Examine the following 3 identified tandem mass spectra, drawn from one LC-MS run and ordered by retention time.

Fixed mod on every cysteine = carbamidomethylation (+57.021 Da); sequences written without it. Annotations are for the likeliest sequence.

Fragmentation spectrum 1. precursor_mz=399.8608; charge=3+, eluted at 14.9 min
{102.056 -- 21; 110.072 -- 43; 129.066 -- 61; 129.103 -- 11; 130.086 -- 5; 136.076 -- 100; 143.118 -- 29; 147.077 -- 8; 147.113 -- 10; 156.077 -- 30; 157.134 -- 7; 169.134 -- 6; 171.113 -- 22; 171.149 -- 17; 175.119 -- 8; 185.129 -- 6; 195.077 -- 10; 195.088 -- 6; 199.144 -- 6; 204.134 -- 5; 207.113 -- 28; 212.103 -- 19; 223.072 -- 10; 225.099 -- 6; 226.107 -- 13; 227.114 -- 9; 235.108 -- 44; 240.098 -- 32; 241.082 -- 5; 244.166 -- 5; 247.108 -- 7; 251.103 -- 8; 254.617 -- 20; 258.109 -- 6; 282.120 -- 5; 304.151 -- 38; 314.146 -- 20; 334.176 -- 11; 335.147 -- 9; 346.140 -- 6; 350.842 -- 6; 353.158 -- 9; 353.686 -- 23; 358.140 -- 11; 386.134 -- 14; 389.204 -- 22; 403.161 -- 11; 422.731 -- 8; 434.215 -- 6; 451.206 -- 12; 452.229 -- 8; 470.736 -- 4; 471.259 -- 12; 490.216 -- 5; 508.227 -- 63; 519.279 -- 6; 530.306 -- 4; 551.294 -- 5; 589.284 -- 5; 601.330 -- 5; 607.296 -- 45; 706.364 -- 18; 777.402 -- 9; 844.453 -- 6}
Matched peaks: y1 +H 156.077 | y2 +A 227.114 | y3 +S 314.146 | y4 +H 451.206 | y4++ 226.107 | y5 +G 508.227 | y5++ 254.617 | y6 +V 607.296 | y6++ 304.151 | y7 +V 706.364 | y7++ 353.686 | y8 +A 777.402 | y8++ 389.204 | y9++ +Y 470.736 | b2 +EQ 258.109 | y5-H2O 490.216 | y6-H2O 589.284 | b2-H2O 240.098 | b2-NH3 241.082 | b3-H2O 403.161 | a1 102.056 | AV-CO internal 143.118 | AV internal 171.113 | VV-CO internal 171.149 | GH internal 195.088 | VV internal 199.144 | YA-CO internal 207.113 | HS internal 225.099 | YA internal 235.108 | GHS internal 282.120 | YAV internal 334.176 | GHSA internal 353.158 | Imm-H 110.072 | Imm-Y 136.076
Peptide: EQYAVVGHSAH
Estimated confidence: near certain
PTMs: none
Monoisotopic mass: 1196.5574 Da
Measured neutral mass: 1196.561 Da

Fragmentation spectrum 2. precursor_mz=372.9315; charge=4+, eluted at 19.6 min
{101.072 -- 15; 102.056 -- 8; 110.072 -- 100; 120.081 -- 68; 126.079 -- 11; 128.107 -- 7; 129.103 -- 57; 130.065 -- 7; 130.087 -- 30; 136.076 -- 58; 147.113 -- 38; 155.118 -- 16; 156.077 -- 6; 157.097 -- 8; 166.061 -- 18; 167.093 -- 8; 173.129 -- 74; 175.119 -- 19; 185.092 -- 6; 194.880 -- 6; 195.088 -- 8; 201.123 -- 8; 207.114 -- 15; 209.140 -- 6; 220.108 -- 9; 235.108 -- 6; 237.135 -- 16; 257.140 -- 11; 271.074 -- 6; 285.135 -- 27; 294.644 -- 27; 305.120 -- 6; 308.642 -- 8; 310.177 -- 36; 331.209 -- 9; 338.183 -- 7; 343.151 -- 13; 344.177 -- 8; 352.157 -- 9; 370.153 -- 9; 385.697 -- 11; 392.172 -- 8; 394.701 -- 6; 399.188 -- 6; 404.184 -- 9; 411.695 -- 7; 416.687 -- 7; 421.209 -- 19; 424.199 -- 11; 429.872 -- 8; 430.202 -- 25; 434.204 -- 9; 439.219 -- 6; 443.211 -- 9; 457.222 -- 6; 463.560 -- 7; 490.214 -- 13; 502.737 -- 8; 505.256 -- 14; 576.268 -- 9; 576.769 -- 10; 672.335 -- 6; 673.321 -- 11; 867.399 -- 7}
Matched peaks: y1 +K 147.113 | y2 +Y 310.177 | y3 +Q[Deamidated] 439.219 | y5 +SF 673.321 | y7 +GH 867.399 | y7++ 434.204 | y8++ +H 502.737 | y9++ +F 576.268 | y10+++ +H 430.202 | b2 +TV 201.123 | b3 +H 338.183 | y1-H2O 129.103 | y1-NH3 130.087 | y3-H2O 421.209 | y4-NH3++ 285.135 | b8-H2O++ 443.211 | a2 173.129 | HG-CO internal 167.093 | HG internal 195.088 | SF-CO internal 207.114 | VH-CO internal 209.140 | SF internal 235.108 | VH internal 237.135 | Imm-H 110.072 | Imm-F 120.081 | Imm-Y 136.076 | y9++ M+1 576.769
Peptide: TVHFHGHSFQ[Deamidated]YK
Estimated confidence: near certain
PTMs: deamidation on Q10
Monoisotopic mass: 1487.6946 Da
Measured neutral mass: 1487.697 Da

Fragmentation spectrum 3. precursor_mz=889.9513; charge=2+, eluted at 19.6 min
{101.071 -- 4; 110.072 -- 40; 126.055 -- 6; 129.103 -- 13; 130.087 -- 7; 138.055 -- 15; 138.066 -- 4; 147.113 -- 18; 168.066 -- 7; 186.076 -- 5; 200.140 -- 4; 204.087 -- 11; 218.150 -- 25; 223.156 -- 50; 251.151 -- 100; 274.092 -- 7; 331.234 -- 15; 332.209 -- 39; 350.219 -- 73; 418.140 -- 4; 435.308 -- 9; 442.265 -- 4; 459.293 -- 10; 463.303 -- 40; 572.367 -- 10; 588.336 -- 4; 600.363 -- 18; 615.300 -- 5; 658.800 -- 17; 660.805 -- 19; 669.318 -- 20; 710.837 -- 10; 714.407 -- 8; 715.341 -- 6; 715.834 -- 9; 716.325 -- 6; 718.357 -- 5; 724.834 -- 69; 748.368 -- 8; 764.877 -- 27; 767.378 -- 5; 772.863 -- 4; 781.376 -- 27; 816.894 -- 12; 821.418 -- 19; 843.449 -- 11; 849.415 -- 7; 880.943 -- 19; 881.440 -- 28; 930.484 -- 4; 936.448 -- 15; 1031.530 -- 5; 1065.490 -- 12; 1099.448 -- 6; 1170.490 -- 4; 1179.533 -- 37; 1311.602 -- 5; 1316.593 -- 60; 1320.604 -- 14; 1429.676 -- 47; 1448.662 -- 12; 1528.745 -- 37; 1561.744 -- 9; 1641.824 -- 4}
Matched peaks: y1 +K 147.113 | y2 +A 218.150 | y3 +L 331.234 | y4 +Q 459.293 | y5 +E 588.336 | y6 +C 748.368 | y7 +T 849.415 | y8 +S 936.448 | y9 +E 1065.490 | y10 +N 1179.533 | y11 +H 1316.593 | y11++ 658.800 | y12 +I 1429.676 | y12++ 715.341 | y13 +V 1528.745 | y13++ 764.877 | y14 +L 1641.824 | y14++ 821.418 | b2 +HL 251.151 | b3 +V 350.219 | b4 +I 463.303 | b5 +H 600.363 | b6 +N 714.407 | b7 +E 843.449 | b8 +S 930.484 | b9 +T 1031.530 | b11 +CE 1320.604 | b11++ 660.805 | b12 +Q 1448.662 | b12++ 724.834 | b13 +L 1561.744 | b13++ 781.376 | b14++ +A 816.894 | y1-H2O 129.103 | y1-NH3 130.087 | y2-H2O 200.140 | y4-NH3 442.265 | b3-H2O 332.209 | b12-H2O++ 715.834 | b12-NH3++ 716.325 | b13-NH3++ 772.863 | a2 223.156 | a4 435.308 | a5 572.367 | precursor-H2O++ 880.943 | precursor-NH3++ 881.440 | CEQ internal 418.140 | Imm-Q 101.071 | Imm-H 110.072
Peptide: HLVIHNESTCEQLAK
Estimated confidence: near certain
PTMs: only the fixed ones
Monoisotopic mass: 1777.8781 Da
Measured neutral mass: 1777.888 Da

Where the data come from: The sample is from Homo sapiens. Sample conditions: material: blood plasma. For these spectra the fragmentation method was HCD.